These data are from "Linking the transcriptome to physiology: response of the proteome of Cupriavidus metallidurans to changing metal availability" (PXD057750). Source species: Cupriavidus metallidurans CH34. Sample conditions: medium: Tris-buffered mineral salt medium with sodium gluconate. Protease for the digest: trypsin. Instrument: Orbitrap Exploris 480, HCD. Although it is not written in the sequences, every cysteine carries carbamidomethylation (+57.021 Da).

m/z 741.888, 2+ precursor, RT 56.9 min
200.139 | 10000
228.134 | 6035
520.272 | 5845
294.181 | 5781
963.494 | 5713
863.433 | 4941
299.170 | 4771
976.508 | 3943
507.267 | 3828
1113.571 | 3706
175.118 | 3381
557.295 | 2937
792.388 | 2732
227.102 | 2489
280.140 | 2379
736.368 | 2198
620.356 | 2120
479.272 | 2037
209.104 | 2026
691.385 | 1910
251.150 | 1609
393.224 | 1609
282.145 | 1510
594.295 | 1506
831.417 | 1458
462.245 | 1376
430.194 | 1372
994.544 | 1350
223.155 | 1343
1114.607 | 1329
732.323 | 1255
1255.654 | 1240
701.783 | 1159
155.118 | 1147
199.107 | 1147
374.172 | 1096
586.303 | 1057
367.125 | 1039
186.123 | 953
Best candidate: NIAAHLASANPEFK (prob. 99%)
Elemental formula: C66H103N19O20 | Share of listed intensity explained: 81% | Cleavages seen: 8 of 13 | Source protein: ATP synthase gamma chain (atpG, Q1LHK9) | Residues: 51-64 | Species: Cupriavidus metallidurans | Residues whose order the peaks leave open: N1-I2, S8-N10, P11-E12, F13-K14
Peak assignments:
199.107: internal-PE-CO
200.139: a2
209.104: internal-AH
223.155: internal-HL-CO
227.102: internal-PE
228.134: b2
251.150: internal-HL
280.140: internal-AAH
282.145: b3-NH3
294.181: y2
299.170: b3
374.172: internal-PEF
393.224: internal-IAAH
479.272: a5
507.267: b5
520.272: y4
557.295: y10 2+
586.303: b12-H2O 2+
620.356: b6
691.385: b7
792.388: y7
863.433: y8
963.494: b10
976.508: y9
1113.571: y10
1255.654: y12